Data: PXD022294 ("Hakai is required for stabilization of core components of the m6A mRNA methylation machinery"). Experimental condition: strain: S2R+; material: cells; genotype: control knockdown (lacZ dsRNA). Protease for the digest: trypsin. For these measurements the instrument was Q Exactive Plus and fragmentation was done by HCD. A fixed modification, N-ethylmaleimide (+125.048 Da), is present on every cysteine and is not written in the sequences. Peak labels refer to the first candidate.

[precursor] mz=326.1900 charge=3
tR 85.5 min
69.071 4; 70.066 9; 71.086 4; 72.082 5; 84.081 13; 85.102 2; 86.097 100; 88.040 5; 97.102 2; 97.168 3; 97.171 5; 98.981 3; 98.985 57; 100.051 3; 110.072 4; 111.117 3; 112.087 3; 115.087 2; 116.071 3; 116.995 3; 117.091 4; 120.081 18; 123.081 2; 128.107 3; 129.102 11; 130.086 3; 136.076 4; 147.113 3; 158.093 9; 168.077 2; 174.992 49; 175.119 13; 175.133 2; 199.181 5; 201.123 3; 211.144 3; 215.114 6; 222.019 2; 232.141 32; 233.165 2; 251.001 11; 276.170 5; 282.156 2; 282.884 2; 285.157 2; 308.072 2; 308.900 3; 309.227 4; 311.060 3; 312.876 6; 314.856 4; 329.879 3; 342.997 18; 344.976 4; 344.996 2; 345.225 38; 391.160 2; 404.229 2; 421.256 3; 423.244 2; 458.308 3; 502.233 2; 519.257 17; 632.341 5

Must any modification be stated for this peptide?
No, none.

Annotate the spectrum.
175.119: y1 +R
232.141: y2 +G
345.225: y3 +I
458.308: y4 +L
276.170: b2 +KF
404.229: b3 +Q
519.257: b4 +D
632.341: b5 +L
158.093: y1-NH3
215.114: y2-NH3
502.233: b4-NH3
391.160: int. FQD
84.081: imm K-NH3
86.097: imm L/I
88.040: imm D
112.087: imm R-NH3
120.081: imm F

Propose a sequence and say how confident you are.
1. KFQDLIGR (prob. 0.99)

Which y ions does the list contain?
y1, y2, y3 and y4.

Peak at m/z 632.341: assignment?
The peak at m/z 632.341 comes from b5, that is, the first 5 residues (KFQDL), charge 1+.